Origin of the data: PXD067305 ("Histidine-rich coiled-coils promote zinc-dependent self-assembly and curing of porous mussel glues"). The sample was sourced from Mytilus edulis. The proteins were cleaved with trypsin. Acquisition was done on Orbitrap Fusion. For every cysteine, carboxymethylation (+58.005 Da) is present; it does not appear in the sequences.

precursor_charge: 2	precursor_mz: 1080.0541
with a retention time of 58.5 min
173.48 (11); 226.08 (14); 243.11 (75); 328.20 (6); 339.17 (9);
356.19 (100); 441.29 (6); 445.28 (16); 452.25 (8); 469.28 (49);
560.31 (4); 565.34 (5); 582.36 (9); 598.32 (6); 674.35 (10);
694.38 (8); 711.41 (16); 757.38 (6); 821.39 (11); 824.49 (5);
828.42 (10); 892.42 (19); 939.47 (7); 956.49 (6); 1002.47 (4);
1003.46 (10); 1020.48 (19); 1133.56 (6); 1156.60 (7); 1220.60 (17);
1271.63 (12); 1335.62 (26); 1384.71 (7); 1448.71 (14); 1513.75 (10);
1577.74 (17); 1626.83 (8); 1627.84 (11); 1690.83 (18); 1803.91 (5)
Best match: NQLIIEIDSLQAM[+15.9949]NDGLQK - 99%
Theoretical neutral mass: 2158.0940 Da
Precursor error: -0.2 ppm
Organism: Mytilus edulis
Order not fixed by the main ion series: N1-Q2, G16-K19
Matched peaks: 226.08 is b2-NH3, 243.11 is b2, 328.20 is a3, 339.17 is b3-NH3, 356.19 is b3, 441.29 is a4, 445.28 is y4, 452.25 is b4-NH3, 469.28 is b4, 560.31 is y5, 565.34 is b5-NH3, 582.36 is b5, 674.35 is y6, 694.38 is b6-NH3, 711.41 is b6, 757.38 is y7-CH4SO, 821.39 is y7, 824.49 is b7, 828.42 is y8-CH4SO, 892.42 is y8, 956.49 is y9-CH4SO, 1002.47 is y9-H2O, 1003.46 is y9-NH3, 1020.48 is y9, 1133.56 is y10, 1156.60 is y11-CH4SO, 1220.60 is y11, 1271.63 is y12-CH4SO, 1335.62 is y12, 1384.71 is y13-CH4SO, 1448.71 is y13, 1513.75 is y14-CH4SO, 1577.74 is y14, 1626.83 is y15-CH4SO, 1627.84 is y15-CH4SO 13C, 1690.83 is y15, 1803.91 is y16